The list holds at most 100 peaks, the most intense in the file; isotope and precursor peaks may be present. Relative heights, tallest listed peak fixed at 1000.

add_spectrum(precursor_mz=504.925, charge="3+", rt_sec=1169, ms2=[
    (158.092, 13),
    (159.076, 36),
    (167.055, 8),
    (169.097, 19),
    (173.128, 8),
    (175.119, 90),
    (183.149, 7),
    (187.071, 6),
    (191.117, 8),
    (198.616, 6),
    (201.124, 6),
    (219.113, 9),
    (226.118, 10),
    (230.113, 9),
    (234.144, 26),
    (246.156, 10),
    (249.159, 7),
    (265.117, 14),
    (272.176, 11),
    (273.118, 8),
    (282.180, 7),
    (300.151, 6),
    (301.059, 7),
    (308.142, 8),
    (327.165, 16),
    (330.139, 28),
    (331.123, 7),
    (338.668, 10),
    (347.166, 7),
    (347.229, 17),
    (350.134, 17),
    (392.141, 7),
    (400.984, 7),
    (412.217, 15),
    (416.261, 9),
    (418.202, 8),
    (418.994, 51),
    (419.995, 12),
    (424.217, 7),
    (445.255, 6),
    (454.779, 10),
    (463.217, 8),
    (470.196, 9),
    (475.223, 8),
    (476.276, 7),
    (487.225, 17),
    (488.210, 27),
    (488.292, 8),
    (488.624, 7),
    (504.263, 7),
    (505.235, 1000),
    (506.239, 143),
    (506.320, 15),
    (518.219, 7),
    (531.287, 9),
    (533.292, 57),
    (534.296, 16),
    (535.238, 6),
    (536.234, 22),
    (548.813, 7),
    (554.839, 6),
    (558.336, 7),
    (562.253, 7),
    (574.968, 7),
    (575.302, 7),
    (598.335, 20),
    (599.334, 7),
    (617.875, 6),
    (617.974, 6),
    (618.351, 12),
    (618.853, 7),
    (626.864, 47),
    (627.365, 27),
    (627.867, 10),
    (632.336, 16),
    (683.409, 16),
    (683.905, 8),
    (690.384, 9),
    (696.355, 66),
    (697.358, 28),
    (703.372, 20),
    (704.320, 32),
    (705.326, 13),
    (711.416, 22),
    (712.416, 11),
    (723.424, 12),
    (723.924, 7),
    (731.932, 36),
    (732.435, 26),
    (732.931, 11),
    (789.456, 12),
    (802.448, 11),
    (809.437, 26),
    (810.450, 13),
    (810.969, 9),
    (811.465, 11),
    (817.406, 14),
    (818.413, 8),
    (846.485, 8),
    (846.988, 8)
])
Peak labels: 234.144 y2 +SK; 347.229 y3 +L; 476.276 y4 +E; 533.292 y5 +G; 696.355 y6 +Y; 809.437 y7 +L; 536.234 b4; 704.320 b6 +PA; 817.406 b7 +L; 518.219 b4-H2O; 308.142 b5-H2O++; 265.117 a2; 282.180 internal PAL; 350.134 internal YGE; 412.217 internal KN(+0.98)PA; 463.217 internal LYGE; 534.296 y5 isotope; 697.358 y6 isotope; 705.326 b6 isotope; 818.413 b7 isotope
Interpretation: YEKN(+0.98)PALYGELSK [0.98]
Cleavages seen: 7 of 12
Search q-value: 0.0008
Stretches of unproven order: Y1-N4, P5-A6, S12-K13

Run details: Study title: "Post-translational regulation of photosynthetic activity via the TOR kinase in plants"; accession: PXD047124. This sample is of Nicotiana benthamiana origin. Sample details: material: leaf; treatment: vehicle (DMSO). The proteins were cleaved with trypsin. Note that the data were acquired on Q Exactive with HCD fragmentation.